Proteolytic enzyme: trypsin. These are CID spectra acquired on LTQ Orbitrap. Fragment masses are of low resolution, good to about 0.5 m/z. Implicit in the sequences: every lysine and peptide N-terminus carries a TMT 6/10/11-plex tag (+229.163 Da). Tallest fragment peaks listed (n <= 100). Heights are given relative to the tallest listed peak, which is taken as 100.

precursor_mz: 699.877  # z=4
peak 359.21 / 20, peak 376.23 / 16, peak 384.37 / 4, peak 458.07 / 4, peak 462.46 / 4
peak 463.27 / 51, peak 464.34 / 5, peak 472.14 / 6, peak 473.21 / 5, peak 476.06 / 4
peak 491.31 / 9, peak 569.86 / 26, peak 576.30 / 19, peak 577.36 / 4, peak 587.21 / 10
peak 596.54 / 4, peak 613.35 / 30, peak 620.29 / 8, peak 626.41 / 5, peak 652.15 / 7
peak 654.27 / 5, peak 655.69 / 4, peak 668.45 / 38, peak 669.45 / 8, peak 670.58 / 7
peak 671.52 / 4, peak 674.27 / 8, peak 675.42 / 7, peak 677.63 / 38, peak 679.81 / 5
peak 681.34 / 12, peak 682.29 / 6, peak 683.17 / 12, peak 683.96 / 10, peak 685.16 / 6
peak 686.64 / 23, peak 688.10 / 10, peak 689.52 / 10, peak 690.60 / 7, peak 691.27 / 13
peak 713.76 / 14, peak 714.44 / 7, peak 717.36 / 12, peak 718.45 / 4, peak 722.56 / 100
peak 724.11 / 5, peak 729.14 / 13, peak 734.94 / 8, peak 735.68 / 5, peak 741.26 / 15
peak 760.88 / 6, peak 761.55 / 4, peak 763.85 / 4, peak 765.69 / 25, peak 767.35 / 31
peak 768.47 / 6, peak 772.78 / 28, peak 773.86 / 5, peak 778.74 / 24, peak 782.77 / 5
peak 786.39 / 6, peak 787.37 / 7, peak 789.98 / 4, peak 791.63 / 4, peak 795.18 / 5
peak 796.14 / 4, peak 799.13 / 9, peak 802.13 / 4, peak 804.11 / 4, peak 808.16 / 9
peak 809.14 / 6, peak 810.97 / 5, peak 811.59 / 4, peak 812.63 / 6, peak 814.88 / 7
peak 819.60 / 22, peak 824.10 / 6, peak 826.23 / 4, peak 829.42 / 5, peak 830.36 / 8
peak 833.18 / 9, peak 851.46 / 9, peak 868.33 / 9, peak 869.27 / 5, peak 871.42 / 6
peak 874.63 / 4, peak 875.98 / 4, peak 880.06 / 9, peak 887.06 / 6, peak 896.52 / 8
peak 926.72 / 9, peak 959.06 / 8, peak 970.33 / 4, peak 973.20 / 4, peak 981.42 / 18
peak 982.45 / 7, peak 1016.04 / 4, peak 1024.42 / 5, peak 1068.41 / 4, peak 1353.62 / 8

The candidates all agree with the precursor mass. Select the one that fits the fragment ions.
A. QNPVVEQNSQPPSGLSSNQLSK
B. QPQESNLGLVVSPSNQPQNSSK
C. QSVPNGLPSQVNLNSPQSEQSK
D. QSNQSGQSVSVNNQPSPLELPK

QNPVVEQNSQPPSGLSSNQLSK, listed as A.

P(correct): 0.99
Labelled peaks:
359.21	y1-17
376.23	y1
463.27	y2
464.34	y2 iso1
472.14	b2
569.86	b8^2+
576.30	y3
577.36	y3 iso1
613.35	b9^2+
668.45	b4
669.45	b4 iso1
677.63	b10^2+
722.56	y12^2+
767.35	b5
768.47	b5 iso1
786.39	y13^2+
830.36	y14^2+
887.06	y15^2+
896.52	b6
1024.42	b7
1353.62	b10